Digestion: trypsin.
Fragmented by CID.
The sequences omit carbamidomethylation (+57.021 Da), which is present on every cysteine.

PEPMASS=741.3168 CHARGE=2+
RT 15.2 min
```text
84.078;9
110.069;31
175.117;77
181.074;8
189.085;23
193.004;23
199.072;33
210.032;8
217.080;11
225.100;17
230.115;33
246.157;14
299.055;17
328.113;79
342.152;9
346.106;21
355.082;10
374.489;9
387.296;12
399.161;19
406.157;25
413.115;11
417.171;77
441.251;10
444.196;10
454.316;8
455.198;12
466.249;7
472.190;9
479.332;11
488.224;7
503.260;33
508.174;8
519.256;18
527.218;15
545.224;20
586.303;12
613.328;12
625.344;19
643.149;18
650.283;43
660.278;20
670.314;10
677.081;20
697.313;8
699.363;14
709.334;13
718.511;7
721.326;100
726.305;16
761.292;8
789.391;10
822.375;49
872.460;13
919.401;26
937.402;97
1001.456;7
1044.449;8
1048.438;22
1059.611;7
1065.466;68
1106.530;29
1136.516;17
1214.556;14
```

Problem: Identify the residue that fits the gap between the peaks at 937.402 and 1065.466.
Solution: A residue mass of 128.059, that of glutamine (Q), matches the observed gap of 128.064.

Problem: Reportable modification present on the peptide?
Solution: Yes. Modification(s): oxidation on M9.

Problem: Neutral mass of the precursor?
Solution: In daltons, 1480.619, from (m/z − 1.00728) × 2.

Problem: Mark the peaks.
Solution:
y6	721.326
y8	937.402
b3-H2O	328.113
y1	175.117
y9	1065.466
y7	822.375
y5	650.283
b2-H2O	199.072
y4	503.260
y8-H2O	919.401
a2	189.085
y9-NH3	1048.438
b5	545.224
y10	1136.516
b5-H2O	527.218
y2	246.157
b2	217.080
b7	761.292
y9-CH4SO	1001.456

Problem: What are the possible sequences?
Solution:
- DTEAQDTAM[+15.9949]EQAR (99%)

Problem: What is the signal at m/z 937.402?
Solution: At m/z 937.402 the ion is y8, which denotes the last 8 residues (DTAMEQAR), charge 1+.